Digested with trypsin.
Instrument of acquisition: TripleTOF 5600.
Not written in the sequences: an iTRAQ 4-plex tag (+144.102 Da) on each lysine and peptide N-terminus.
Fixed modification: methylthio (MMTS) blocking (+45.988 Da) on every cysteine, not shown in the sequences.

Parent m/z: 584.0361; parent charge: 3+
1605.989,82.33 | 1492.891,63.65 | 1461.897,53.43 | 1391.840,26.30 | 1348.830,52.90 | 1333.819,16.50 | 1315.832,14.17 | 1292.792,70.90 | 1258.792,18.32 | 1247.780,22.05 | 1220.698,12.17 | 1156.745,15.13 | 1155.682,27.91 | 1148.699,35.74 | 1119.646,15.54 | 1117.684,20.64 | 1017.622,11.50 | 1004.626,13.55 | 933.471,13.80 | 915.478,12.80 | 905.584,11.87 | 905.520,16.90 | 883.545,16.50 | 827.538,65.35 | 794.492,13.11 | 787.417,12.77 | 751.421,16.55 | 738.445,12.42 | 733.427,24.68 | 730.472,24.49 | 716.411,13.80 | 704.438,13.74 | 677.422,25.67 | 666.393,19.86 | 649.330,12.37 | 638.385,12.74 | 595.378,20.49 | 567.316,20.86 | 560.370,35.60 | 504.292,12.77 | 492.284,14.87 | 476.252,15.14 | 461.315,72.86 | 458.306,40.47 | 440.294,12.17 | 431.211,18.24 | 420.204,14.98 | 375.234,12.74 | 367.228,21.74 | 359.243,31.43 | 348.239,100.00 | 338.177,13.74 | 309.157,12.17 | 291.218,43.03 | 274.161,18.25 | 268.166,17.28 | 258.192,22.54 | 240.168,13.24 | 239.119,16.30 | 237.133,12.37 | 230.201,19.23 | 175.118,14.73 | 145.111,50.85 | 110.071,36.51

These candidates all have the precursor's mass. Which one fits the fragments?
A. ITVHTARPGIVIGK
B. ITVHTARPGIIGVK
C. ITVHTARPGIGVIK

A fits best.

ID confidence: high, 99%
Annotated peaks: [(348.239, "y_2"), (461.315, "y_3"), (1292.792, "y_11"), (827.538, "y_7"), (1492.891, "y_13"), (291.218, "y_1"), (458.306, "b_3"), (110.071, "imm H"), (359.243, "b_2"), (1391.840, "y_12"), (258.192, "b_1"), (595.378, "b_4"), (230.201, "a_1"), (268.166, "PGI internal"), (338.177, "TVH internal"), (638.385, "y_11-NH3++"), (738.445, "y_13-NH3++"), (440.294, "b_3-H2O")]